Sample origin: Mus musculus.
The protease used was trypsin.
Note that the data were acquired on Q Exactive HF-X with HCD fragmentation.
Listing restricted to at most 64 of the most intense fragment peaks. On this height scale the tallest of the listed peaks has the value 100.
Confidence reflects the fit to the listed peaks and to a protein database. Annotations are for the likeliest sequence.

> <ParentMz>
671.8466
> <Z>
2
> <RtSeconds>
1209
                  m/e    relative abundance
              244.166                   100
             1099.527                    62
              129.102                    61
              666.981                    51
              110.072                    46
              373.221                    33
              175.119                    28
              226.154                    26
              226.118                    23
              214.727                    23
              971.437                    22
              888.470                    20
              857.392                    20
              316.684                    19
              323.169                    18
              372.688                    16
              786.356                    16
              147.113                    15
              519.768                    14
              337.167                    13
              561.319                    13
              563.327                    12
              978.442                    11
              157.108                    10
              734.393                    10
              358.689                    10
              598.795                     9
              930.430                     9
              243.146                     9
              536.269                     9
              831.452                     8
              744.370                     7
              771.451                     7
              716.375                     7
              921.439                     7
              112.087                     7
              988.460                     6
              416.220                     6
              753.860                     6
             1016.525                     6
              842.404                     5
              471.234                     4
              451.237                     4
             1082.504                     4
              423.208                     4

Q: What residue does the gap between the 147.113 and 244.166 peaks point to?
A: It works out to 97.053, which fits proline (P) (residue mass 97.053).

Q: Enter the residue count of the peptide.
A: Number of residues: 11.

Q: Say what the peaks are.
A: 147.11 (y1), 244.17 (y2), 471.23 (b4), 786.36 (b6), 857.39 (b7), 971.44 (b8), 1099.53 (b9), 598.80 (b10²⁺), 129.10 (y1-H2O), 226.15 (y2-H2O), 1082.50 (b9-NH3), 112.09 (immonium R-NH3)

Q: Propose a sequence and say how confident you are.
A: NRAEEWANKPK
Est. probability: 98%

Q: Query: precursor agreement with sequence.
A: A theoretical m/z of 671.8468 puts the error at -0.2 ppm.